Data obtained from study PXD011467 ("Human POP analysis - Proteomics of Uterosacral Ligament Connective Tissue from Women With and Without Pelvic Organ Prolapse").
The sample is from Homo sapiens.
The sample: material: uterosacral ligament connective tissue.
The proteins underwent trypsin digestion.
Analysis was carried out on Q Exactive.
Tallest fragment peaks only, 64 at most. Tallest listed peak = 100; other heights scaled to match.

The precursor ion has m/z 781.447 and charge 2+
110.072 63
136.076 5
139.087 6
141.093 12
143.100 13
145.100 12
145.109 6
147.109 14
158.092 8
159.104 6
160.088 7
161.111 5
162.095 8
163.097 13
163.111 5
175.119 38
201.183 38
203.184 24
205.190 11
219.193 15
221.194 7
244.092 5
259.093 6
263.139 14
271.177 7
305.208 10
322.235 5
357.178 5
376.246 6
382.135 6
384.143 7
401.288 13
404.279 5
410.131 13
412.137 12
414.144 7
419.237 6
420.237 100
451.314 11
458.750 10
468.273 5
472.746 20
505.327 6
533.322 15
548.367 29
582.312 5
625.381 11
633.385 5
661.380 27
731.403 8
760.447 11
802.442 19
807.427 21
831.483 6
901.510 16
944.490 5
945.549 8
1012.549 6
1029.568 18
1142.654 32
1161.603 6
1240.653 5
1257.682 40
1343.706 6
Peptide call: (+304.21)-DIQVASNEILR
ID confidence: 99%
Formula: C60[13C]7H116N19[15N]O22; Monoisotopic mass: 1560.8778 Da; Matched intensity: 39%; Cleavages seen: 7 of 10; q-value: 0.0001; Species: Homo sapiens
Assignments:
110.072 63 unassigned
136.076 5 unassigned
139.087 6 unassigned
141.093 12 unassigned
143.100 13 unassigned
145.100 12 unassigned
145.109 6 unassigned
147.109 14 unassigned
158.092 8 y1-NH3
159.104 6 unassigned
160.088 7 unassigned
161.111 5 unassigned
162.095 8 unassigned
163.097 13 unassigned
163.111 5 unassigned
175.119 38 y1
201.183 38 unassigned
203.184 24 unassigned
205.190 11 unassigned
219.193 15 unassigned
221.194 7 unassigned
244.092 5 int. NE
259.093 6 unassigned
263.139 14 unassigned
271.177 7 y2-NH3
305.208 10 unassigned
322.235 5 unassigned
357.178 5 int. NEI
376.246 6 unassigned
382.135 6 unassigned
384.143 7 unassigned
401.288 13 y3
404.279 5 unassigned
410.131 13 unassigned
412.137 12 unassigned
414.144 7 unassigned
419.237 6 unassigned
420.237 100 b1
451.314 11 unassigned
458.750 10 unassigned
468.273 5 unassigned
472.746 20 unassigned
505.327 6 a2
533.322 15 b2
548.367 29 unassigned
582.312 5 unassigned
625.381 11 unassigned
633.385 5 a3
661.380 27 b3
731.403 8 y6
760.447 11 b4
802.442 19 y7
807.427 21 unassigned
831.483 6 b5
901.510 16 y8
944.490 5 unassigned
945.549 8 unassigned
1012.549 6 y9-NH3
1029.568 18 y9
1142.654 32 y10
1161.603 6 b8
1240.653 5 unassigned
1257.682 40 unassigned
1343.706 6 unassigned